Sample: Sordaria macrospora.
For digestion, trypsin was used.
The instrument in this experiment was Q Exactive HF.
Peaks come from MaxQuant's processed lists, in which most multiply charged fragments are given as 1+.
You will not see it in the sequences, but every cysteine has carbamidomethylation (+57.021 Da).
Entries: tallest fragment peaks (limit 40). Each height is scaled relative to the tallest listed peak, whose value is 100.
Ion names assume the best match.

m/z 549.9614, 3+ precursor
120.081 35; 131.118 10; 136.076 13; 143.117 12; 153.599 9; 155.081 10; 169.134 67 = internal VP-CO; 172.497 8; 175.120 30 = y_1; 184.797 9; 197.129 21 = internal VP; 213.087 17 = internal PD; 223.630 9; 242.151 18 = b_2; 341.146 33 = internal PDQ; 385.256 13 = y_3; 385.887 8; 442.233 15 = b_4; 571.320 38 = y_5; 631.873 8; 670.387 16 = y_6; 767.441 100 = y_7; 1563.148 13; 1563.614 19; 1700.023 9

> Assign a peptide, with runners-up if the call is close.
* LQEAPDQVPVGELPR (almost certain, 99%)

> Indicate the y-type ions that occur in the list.
y1, y3, y5, y6 and y7.

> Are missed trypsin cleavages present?
There are none.